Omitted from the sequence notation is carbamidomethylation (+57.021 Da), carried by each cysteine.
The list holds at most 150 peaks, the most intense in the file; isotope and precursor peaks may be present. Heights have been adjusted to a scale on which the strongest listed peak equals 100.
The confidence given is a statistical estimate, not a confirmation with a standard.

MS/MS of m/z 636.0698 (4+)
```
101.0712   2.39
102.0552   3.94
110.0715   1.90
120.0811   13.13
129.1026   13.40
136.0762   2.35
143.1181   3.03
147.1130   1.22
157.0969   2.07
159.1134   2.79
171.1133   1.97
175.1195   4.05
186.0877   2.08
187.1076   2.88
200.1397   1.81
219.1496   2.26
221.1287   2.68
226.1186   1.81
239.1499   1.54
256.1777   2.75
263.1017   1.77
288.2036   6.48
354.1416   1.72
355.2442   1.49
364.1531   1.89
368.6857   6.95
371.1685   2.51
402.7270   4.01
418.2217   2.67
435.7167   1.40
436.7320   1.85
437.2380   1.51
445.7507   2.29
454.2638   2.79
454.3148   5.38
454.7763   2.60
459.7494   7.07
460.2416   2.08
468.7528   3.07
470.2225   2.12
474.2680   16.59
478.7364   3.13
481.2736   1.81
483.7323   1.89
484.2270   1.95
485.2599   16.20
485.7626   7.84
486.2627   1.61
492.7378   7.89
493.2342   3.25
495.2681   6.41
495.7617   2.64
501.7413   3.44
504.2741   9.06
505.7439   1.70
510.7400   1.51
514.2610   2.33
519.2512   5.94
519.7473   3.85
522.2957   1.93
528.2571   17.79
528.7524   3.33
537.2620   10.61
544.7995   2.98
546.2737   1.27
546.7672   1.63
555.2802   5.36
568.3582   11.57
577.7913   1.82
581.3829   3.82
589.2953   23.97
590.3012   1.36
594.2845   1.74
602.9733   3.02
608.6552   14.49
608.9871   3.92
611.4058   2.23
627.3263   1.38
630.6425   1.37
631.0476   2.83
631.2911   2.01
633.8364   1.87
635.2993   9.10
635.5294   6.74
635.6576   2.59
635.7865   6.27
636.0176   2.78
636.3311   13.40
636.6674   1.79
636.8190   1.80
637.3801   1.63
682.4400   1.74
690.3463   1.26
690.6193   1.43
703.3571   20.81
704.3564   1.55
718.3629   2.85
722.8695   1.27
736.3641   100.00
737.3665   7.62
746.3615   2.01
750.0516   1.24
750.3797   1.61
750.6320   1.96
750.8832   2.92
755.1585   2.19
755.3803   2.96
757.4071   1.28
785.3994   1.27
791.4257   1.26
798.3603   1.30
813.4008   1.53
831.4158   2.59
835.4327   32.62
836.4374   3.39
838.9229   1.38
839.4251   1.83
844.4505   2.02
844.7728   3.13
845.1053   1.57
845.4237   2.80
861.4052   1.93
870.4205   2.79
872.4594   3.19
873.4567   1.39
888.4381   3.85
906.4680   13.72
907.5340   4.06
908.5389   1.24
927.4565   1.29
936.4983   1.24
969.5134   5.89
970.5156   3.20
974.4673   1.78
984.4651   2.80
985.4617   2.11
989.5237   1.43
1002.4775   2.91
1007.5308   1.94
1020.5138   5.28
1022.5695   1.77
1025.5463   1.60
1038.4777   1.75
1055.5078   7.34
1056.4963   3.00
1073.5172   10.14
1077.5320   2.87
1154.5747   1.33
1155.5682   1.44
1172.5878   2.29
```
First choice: unknown
Observed mass: 2540.250 Da

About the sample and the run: Conditions of this sample: material: tempeh; extract: SDS lysate, S-Trap tryptic peptides. Proteins were proteolysed with trypsin. Instrument: Orbitrap Exploris 480 (fragmentation by HCD).